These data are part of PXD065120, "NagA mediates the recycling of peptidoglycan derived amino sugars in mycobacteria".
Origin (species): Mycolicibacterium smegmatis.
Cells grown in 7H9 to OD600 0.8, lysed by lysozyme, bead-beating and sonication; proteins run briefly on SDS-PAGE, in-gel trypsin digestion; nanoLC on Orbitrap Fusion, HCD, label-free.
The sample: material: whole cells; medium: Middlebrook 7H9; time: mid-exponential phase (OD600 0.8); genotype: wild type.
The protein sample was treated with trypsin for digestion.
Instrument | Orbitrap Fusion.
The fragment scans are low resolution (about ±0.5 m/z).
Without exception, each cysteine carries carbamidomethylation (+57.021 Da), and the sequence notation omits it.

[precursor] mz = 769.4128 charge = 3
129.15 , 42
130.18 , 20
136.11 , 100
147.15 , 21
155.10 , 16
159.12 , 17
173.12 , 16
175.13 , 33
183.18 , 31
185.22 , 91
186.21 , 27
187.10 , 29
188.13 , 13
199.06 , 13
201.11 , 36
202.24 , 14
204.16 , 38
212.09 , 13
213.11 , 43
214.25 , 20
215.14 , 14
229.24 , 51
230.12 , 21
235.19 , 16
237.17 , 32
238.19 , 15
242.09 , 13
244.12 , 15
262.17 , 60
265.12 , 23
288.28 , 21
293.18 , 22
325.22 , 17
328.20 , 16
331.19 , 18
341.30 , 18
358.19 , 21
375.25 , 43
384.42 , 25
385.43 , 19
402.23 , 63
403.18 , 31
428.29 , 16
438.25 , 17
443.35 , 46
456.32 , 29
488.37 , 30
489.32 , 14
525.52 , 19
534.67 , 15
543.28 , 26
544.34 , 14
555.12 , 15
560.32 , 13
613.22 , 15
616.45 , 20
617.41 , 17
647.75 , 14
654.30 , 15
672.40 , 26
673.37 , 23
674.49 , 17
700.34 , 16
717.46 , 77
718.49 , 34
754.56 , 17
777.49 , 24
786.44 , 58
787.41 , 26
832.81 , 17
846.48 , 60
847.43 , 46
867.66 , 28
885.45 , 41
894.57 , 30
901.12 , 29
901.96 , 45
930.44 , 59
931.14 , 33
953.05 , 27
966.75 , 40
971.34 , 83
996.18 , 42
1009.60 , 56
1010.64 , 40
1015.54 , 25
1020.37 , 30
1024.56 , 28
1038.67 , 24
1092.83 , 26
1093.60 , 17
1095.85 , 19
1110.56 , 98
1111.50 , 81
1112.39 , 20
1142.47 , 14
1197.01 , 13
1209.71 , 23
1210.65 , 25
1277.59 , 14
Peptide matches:
1. LVPGTSLSENVVTYETQILSR (99%)
Chemical formula: C101H168N26O35 | Monoisotopic mass: 2305.2165 Da | Backbone bonds with an ion: 11 of 20 | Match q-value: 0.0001 | From protein: Dihydrolipoyl dehydrogenase (lpd, I7FX95) | Precursor neutral mass: 2305.217 Da | Order not fixed by the main ion series: L1-V2, P3-V11
Annotation: 136.11 Y immonium, 175.13 y1, 185.22 a2, 213.11 b2, 244.12 y2-H2O, 262.17 y2, 358.19 y3-NH3, 375.25 y3, 488.37 y4, 616.45 y5, 717.46 y6, 718.49 y6 isotope, 786.44 b15-H2O++, 846.48 y7, 901.12 b17-H2O++, 966.75 b18++, 1009.60 y8, 1010.64 y8 isotope, 1110.56 y9, 1111.50 y9 isotope, 1209.71 y10